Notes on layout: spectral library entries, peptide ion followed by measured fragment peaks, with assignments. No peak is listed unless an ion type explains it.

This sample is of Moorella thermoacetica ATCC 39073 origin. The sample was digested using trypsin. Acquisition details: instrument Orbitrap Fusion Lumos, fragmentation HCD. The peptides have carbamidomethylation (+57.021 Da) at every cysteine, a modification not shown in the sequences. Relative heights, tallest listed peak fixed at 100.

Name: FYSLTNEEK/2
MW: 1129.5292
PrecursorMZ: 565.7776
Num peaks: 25
120.081 41 immonium F
129.102 10 y1-H2O
130.087 5 y1-NH3
136.076 100 immonium Y
147.113 7 y1
173.128 4 int. SL-CO
187.145 5 int. LT-CO
197.129 5 int. LT-H2O
201.122 4 int. SL
215.139 8 int. LT
216.098 4 int. TN
258.144 4 y2-H2O
276.156 4 y2
283.144 64 a2
311.139 11 b2
380.160 5 b3-H2O
387.189 5 y3-H2O
405.201 4 y3
502.220 7 y4-NH3
519.241 9 y4
620.289 18 y5
733.373 12 y6
802.397 6 y7-H2O
820.405 69 y7
983.470 13 y8
Confidence in the match: 0.90